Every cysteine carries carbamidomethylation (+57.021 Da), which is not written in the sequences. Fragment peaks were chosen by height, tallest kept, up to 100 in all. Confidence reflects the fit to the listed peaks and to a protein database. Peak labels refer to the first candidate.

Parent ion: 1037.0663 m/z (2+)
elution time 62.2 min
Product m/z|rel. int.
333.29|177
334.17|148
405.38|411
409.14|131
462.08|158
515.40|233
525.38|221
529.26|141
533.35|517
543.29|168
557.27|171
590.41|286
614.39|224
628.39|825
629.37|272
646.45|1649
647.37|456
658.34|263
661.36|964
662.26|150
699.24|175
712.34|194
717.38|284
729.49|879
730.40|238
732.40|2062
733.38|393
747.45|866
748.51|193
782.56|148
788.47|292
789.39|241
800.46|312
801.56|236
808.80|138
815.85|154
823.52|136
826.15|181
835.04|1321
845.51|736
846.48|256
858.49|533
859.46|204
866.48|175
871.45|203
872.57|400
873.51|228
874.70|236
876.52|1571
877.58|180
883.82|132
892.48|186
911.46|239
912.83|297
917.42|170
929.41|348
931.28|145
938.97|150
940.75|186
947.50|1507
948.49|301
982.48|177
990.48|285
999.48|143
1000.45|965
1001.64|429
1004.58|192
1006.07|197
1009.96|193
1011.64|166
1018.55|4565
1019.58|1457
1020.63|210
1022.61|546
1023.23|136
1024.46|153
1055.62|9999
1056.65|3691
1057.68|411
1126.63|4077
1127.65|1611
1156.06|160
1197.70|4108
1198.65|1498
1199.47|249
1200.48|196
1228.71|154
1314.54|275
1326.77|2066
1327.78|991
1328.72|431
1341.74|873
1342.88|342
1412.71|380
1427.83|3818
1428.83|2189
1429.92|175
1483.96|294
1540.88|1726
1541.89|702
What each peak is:
y5: 590.41
y6: 661.36
y7: 732.40
y8: 845.51
y10: 1055.62
y11: 1126.63
y12: 1197.70
y13: 1326.77
y14: 1427.83
y15: 1540.88
y16++: 835.04
b5: 533.35
b6: 646.45
b7: 747.45
b8: 876.52
b9: 947.50
b10: 1018.55
b12: 1228.71
b13: 1341.74
b14: 1412.71
b15: 1483.96
b5-H2O: 515.40
b6-H2O: 628.39
b7-H2O: 729.49
b8-H2O: 858.49
b9-H2O: 929.41
b10-H2O: 1000.45
b6 iso1: 647.37
y6 iso1: 662.26
y7 iso1: 733.38
b7 iso1: 748.51
y8 iso1: 846.48
b8 iso1: 877.58
b9 iso1: 948.49
b10 iso1: 1019.58
y10 iso1: 1056.65
y11 iso1: 1127.65
y12 iso1: 1198.65
y13 iso1: 1327.78
b13 iso1: 1342.88
y14 iso1: 1428.83
y15 iso1: 1541.89
Peptide matches: {"AFADKLTEAAPLIAAQESAR": 0.99}
Molecular formula: C91H149N25O30 | Theoretical neutral mass: 2072.0902 Da | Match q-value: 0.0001 | Observed mass: 2072.118 Da | Residues whose order the peaks leave open: A1-D4, P11-L12, Q16-R20

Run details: Conditions of this sample: organism: Azotobacter chroococcum; strain: NCIMB 8003; material: cells. Digestion enzyme: trypsin. Spectra were recorded on Orbitrap Fusion using CID fragmentation. Fragment m/z values are accurate only to about 0.5.